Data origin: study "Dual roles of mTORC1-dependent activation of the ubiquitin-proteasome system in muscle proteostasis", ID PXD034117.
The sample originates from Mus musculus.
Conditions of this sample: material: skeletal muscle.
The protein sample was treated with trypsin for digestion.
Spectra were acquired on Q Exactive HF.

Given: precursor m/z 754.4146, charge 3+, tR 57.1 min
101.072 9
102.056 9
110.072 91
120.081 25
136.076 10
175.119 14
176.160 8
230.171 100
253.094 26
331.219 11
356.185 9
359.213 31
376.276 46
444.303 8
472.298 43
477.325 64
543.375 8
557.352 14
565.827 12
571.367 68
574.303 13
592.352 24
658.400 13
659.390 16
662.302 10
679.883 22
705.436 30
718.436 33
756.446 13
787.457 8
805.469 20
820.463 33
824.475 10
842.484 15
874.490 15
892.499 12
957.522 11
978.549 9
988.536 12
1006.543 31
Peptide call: [TMT6plex]-ELVFSSNIGQHDLDTK[TMT6plex]
Est. probability: 99%
Lower-ranked matches: n/a
Modifications: a TMT 6/10/11-plex tag on the N-terminus and a TMT 6/10/11-plex tag on K16
Matched intensity: 81%
Bond coverage: 13 of 15
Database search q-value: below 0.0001
Source protein: Translation initiation factor IF-3, mitochondrial (Mtif3, Q9CZD5)
Organism: Mus musculus
Neutral mass: 2260.222 Da
Stretches of unproven order: I8-Q10
Fragment ions:
- 101.07: Q immonium
- 102.06: E immonium
- 110.07: H immonium
- 120.08: F immonium
- 230.17: intact tag
- 253.09: internal HD
- 331.22: a1
- 359.21: b1
- 376.28: y1
- 444.30: a2
- 472.30: b2
- 477.33: y2
- 543.38: a3
- 571.37: b3
- 592.35: y3
- 705.44: y4
- 718.44: b4
- 787.46: b5-H2O
- 805.47: b5
- 820.46: y5
- 874.49: b6-H2O
- 892.50: b6
- 957.52: y6
- 978.55: a7
- 988.54: b7-H2O
- 1006.54: b7